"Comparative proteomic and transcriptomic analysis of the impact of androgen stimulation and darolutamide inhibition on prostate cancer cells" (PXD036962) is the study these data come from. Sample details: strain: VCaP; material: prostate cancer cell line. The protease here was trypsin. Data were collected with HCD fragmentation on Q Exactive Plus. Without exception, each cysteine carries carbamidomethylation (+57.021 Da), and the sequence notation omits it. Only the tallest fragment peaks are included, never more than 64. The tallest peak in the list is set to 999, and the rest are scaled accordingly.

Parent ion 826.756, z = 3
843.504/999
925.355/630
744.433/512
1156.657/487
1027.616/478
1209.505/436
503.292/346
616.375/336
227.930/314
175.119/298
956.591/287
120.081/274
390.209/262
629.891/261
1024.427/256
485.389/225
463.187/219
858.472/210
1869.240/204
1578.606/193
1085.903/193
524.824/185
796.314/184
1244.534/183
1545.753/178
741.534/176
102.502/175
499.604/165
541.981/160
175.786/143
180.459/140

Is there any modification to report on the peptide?
The answer is no.

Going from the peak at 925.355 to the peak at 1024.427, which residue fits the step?
The gap is 99.072, which matches valine (V), residue mass 99.068.

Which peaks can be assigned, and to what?
843.504: y7
925.355: b8
744.433: y6
1156.657: y10
1027.616: y9
1209.505: b12
503.292: y4
616.375: y5
175.119: y1
956.591: y8
390.209: y3
1024.427: b9
463.187: b8++
796.314: b7

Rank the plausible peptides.
NHENTAEEVAGGIEAIVQLINTR
Chance of being right: 0.99

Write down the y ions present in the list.
y1, y3, y4, y5, y6, y7, y8, y9 and y10.

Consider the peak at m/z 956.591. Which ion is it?
mz=956.591; ion=y8; description=the last 8 residues (IVQLINTR), charge 1+

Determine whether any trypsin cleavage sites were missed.
Zero.

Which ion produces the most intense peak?
Peak m/z 843.504 -> y7: the last 7 residues (VQLINTR), charge 1+.